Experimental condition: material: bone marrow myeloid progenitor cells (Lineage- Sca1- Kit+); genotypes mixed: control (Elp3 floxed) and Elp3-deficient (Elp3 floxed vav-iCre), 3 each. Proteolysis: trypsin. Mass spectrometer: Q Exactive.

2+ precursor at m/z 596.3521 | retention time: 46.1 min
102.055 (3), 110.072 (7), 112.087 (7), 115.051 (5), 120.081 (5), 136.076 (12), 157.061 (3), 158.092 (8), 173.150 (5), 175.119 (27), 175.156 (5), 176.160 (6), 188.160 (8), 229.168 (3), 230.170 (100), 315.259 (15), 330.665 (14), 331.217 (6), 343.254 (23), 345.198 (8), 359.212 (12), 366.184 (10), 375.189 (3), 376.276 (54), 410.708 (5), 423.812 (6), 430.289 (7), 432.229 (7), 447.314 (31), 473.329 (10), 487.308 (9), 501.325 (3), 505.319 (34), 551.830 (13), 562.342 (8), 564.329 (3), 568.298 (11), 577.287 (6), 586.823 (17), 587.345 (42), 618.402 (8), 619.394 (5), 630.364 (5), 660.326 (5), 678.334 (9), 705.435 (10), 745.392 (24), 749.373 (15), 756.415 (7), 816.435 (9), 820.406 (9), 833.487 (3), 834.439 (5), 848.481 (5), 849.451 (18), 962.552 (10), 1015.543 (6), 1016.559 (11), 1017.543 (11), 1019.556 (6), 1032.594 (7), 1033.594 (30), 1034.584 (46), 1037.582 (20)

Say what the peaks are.
y1 +K[+229.1629] 376.276, y2 +A 447.314, y3 +D 562.342, y6 +SAQ[+0.9840] 849.451, b1 +[+229.1629]-I 343.254, b2 +S 430.289, b3 +A 501.325, b4 +Q[+0.9840] 630.364, b5 +D 745.392, b6 +A 816.435, a1 315.259, a3 473.329, prec-H2O²⁺ 587.345, intact tag 230.170

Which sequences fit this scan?
[+229.1629]-ISAQ[+0.9840]DAK[+229.1629] - 99%